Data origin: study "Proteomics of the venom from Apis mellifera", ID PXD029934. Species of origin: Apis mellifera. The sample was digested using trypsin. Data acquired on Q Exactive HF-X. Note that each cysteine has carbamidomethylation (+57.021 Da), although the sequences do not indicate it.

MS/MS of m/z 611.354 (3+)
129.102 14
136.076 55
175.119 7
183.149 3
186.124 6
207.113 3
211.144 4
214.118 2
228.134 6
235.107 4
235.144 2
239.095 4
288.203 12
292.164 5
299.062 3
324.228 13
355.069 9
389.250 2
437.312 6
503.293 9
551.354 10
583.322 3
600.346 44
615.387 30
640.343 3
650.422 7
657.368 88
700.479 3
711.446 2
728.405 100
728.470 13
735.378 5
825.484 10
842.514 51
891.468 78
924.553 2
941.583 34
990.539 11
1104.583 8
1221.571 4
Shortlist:
1. KYPLLINVYAGPNTIR (confident)
Modified residues: none
Formula: C86H138N22O22
Theoretical neutral mass: 1831.0356 Da
Intensity explained: 94%
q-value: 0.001
Precursor neutral mass: 1831.040 Da
Residues the ladder does not order: K1-Y2, P3-L5
Fragment ions: 175.119: y1, 288.203: y2, 389.250: y3, 503.293: y4, 600.346: y5, 657.368: y6, 728.405: y7, 891.468: y8, 990.539: y9, 1104.583: y10, 292.164: b2, 615.387: b5, 728.470: b6, 842.514: b7, 941.583: b8, 186.124: y3-H2O^2, 583.322: y5-NH3, 640.343: y6-NH3, 711.446: b6-NH3, 825.484: b7-NH3, 924.553: b8-NH3, 700.479: a6, 183.149: internal-PL-CO, 207.113: internal-YA-CO, 211.144: internal-PL, 214.118: internal-NV, 228.134: internal-IN, 235.107: internal-YA, 324.228: internal-PLL, 437.312: internal-PLLI, 551.354: internal-PLLIN, 650.422: internal-PLLINV, 136.076: Imm-Y